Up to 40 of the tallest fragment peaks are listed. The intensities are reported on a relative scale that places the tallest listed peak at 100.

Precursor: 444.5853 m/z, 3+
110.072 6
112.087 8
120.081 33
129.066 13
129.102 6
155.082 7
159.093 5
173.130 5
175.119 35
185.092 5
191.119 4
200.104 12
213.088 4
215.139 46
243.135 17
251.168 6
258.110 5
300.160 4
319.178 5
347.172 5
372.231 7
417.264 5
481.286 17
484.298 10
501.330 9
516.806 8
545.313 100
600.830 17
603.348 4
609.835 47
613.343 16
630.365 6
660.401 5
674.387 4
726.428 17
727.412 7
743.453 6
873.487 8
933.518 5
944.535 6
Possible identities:
1) LEGAAFLEGIRR: secure
Molecular formula: C59H98N18O17; Theoretical neutral mass: 1330.7357 Da; Mass error: -1.2 ppm; Matched intensity: 85%; Backbone bonds with an ion: 8 of 11; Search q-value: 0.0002; Order taken from the database: A5-F6, G9-R11
Fragment matches:
112.09  imm R-NH3
120.08  imm F
129.07  internal GA
175.12  y1
200.10  internal GAA
215.14  a2
243.14  b2
251.17  y4²⁺
258.11  internal EGA
300.16  b3
347.17  internal GAAF
372.23  y6²⁺
481.29  y8²⁺
484.30  y4-NH3
501.33  y4
516.81  y9²⁺
545.31  y10²⁺
600.83  y11-H2O²⁺
609.84  y11²⁺
613.34  y5-NH3
630.37  y5
726.43  y6-NH3
743.45  y6
873.49  y7-NH3
944.54  y8-NH3

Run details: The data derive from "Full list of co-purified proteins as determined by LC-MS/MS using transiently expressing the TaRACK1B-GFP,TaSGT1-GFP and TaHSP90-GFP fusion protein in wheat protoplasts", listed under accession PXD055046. Sample: Triticum aestivum. Conditions of this sample: material: protoplasts; genotype: transient expression of TaSGT1-GFP; treatment: bait TaSGT1-GFP; time: 16 h after transfection; extract: immunoprecipitation eluate. Proteolysis: trypsin. Spectra were acquired by HCD fragmentation.